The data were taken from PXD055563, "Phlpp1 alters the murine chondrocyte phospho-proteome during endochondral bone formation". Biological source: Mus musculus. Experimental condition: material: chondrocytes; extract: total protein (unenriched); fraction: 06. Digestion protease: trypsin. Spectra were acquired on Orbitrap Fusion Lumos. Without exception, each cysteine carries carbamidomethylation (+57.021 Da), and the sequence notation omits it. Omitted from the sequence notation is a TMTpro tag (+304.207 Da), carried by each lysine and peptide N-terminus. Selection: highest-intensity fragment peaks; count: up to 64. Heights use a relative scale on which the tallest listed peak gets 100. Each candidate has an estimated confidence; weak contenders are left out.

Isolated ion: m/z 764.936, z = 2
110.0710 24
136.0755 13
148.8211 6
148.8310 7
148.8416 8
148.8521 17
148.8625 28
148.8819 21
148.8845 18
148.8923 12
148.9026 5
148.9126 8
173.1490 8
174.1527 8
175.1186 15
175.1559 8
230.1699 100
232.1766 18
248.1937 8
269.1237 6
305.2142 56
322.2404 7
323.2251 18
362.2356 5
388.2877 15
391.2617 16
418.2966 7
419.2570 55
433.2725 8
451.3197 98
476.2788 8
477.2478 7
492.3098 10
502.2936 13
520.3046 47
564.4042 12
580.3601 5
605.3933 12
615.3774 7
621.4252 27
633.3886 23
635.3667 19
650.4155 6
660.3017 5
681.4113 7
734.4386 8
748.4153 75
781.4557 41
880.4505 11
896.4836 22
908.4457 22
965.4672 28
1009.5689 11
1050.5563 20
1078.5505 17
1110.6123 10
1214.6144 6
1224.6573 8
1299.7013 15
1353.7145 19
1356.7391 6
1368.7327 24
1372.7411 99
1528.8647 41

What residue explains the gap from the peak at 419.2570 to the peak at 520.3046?
Spacing 101.0476 -> threonine (T), residue mass 101.0477.

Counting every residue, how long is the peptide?
It has 8 residues.

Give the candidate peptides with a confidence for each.
NTLDCGLK
Assignment confidence: very high, 99%
Lower-ranked matches: none found

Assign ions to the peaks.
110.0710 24 ?
136.0755 13 ?
148.8211 6 ?
148.8310 7 ?
148.8416 8 ?
148.8521 17 ?
148.8625 28 ?
148.8819 21 ?
148.8845 18 ?
148.8923 12 ?
148.9026 5 ?
148.9126 8 ?
173.1490 8 ?
174.1527 8 ?
175.1186 15 ?
175.1559 8 ?
230.1699 100 ?
232.1766 18 ?
248.1937 8 ?
269.1237 6 ?
305.2142 56 whole tag
322.2404 7 ?
323.2251 18 ?
362.2356 5 ?
388.2877 15 ?
391.2617 16 a1
418.2966 7 ?
419.2570 55 b1
433.2725 8 ?
451.3197 98 y1
476.2788 8 ?
477.2478 7 ?
492.3098 10 a2
502.2936 13 b2-H2O
520.3046 47 b2
564.4042 12 y2
580.3601 5 ?
605.3933 12 a3
615.3774 7 b3-H2O
621.4252 27 y3
633.3886 23 b3
635.3667 19 ?
650.4155 6 ?
660.3017 5 ?
681.4113 7 ?
734.4386 8 ?
748.4153 75 b4
781.4557 41 y4
880.4505 11 a5
896.4836 22 y5
908.4457 22 b5
965.4672 28 b6
1009.5689 11 y6
1050.5563 20 a7
1078.5505 17 b7
1110.6123 10 y7
1214.6144 6 ?
1224.6573 8 ?
1299.7013 15 ?
1353.7145 19 ?
1356.7391 6 ?
1368.7327 24 ?
1372.7411 99 ?
1528.8647 41 parent

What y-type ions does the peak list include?
y1, y2, y3, y4, y5, y6 and y7.